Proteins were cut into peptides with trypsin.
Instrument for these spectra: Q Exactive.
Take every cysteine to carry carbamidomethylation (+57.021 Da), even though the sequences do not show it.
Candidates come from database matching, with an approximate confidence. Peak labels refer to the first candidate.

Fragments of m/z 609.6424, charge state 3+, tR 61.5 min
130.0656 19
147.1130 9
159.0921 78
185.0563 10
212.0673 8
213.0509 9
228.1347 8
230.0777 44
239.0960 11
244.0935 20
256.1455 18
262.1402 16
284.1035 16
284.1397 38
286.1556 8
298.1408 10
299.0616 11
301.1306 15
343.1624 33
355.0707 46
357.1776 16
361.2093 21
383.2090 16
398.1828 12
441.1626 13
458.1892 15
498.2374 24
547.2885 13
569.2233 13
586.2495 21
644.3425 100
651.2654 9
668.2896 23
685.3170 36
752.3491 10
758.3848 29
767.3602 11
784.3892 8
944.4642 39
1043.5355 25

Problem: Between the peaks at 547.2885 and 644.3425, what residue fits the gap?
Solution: The step is 97.0540; proline (P) has residue mass 97.0528 and matches it.

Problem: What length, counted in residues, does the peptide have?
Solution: The peptide is 15 residues long.

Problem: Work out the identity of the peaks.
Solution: 147.1130 is y1; 262.1402 is y2; 361.2093 is y3; 547.2885 is y4; 644.3425 is y5; 758.3848 is y6; 944.4642 is y7; 1043.5355 is y8; 230.0777 is b2; 343.1624 is b3; 458.1892 is b4; 586.2495 is b5; 685.3170 is b6; 784.3892 is b7; 212.0673 is b2-18; 213.0509 is b2-17; 441.1626 is b4-17; 569.2233 is b5-17; 668.2896 is b6-17; 767.3602 is b7-17; 228.1347 is internal-NL; 244.0935 is internal-DQ; 256.1455 is internal-PW-28; 284.1397 is internal-PW; 286.1556 is internal-VW; 301.1306 is internal-WN; 357.1776 is internal-LDQ; 383.2090 is internal-PWV; 398.1828 is internal-WNP; 498.2374 is internal-PWVD; 159.0921 is imm(W)

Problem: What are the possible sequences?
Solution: DNLDQVVVWNPWVDK [very strong, 99%]

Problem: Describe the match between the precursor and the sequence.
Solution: The calculated m/z equals 609.6406; accordingly, the error equals +3.0 ppm.

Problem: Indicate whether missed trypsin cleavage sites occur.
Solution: No missed sites.

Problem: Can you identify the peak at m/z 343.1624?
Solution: The signal at m/z 343.1624 is annotated b3: the first 3 residues (DNL), charge 1+.